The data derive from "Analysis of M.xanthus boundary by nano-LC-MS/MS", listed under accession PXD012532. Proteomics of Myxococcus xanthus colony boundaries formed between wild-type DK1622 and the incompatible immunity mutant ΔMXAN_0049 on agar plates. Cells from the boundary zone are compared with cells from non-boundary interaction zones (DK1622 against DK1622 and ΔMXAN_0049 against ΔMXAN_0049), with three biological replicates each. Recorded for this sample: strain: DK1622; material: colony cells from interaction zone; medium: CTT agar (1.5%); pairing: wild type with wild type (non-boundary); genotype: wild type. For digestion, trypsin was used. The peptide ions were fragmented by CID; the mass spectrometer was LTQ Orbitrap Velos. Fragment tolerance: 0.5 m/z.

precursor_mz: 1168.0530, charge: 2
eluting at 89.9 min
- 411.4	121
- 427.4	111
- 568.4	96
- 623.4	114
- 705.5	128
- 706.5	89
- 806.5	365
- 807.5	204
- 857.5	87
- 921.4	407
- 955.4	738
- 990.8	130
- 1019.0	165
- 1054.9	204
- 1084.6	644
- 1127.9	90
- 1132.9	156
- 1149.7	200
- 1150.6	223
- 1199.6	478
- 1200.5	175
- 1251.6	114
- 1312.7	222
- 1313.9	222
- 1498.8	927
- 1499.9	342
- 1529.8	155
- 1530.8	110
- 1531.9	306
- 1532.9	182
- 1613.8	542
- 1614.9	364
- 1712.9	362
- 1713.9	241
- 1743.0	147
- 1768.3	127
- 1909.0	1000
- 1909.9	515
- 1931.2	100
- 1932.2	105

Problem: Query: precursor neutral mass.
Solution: 2334.091 Da, calculated as (m/z − 1.00728) × 2.

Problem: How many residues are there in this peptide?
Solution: Residue count: 21.

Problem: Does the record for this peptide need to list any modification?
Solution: No, none.

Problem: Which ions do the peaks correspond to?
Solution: 1909.0 y15, 1498.8 y11, 955.4 y15²⁺, 1084.6 y8, 1613.8 y12, 1909.9 y15+i, 1199.6 y9, 921.4 y7, 806.5 y6, 1614.9 y12+i, 1712.9 y13, 1499.9 y11+i, 1713.9 y13+i, 1312.7 y10, 1313.9 y10+i, 1054.9 y18²⁺, 1200.5 y9+i, 1019.0 y17²⁺, 1132.9 y20²⁺, 1529.8 b15, 990.8 y16²⁺, 705.5 y5 or b9-NH3, 623.4 b8, 1251.6 b13, 427.4 b6, 1530.8 b15+i, 1932.2 b18+i, 1931.2 b18, 568.4 y4

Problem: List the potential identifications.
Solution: AGVAGAPVVDWLDYDTHYTER
Estimated confidence: 99%

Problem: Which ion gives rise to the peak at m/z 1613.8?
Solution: Peak at m/z 1613.8, assigned y12: the last 12 residues (DWLDYDTHYTER), charge 1+.

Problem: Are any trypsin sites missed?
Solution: Missed sites: 0.

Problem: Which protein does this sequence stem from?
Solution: Peptidase, S9B (Dipeptidyl peptidase IV) subfamily (MXAN_6038, Q1CZK0), residues 621 to 641.

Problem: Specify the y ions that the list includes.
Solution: y4, y6, y7, y8, y9, y10, y11, y12, y13, y15, y16, y17, y18 and y20.